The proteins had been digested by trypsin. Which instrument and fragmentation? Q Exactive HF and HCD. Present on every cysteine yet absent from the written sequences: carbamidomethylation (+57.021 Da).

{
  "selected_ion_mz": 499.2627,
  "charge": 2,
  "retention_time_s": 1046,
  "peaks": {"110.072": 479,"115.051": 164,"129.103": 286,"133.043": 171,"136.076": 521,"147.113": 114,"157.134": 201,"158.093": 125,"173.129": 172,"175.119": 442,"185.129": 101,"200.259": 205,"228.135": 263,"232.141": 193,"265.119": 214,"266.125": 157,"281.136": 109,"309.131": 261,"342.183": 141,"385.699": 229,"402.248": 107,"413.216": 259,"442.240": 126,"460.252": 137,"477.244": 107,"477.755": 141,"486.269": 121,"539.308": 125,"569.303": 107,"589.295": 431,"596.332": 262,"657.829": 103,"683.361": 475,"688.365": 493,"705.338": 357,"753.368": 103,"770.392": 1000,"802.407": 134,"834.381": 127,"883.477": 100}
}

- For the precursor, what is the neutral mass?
  996.511 Da. Working: subtract the proton mass 1.00728 from the m/z, then multiply by 2.

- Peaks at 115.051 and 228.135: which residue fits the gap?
  With a residue mass of 113.084, leucine or isoleucine (L/I) matches the gap of 113.084.

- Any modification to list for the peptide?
  Yes, namely carbamylation on the N-terminus.

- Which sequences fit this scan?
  {"(carb)-ALSSGHQVR": "85%", "none of these": "15%"}

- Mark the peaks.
  175.119 (y1+ +R), 402.248 (y3+ +QV), 539.308 (y4+ +H), 596.332 (y5+ +G), 683.361 (y6+ +S), 342.183 (y6++), 770.392 (y7+ +S), 385.699 (y7++), 883.477 (y8+ +L), 442.240 (y8++), 115.051 (b1+ +(carb)-A), 228.135 (b2+ +L), 158.093 (y1-NH3+), 753.368 (y7-NH3+), 266.125 (HQ internal), 110.072 (H immonium)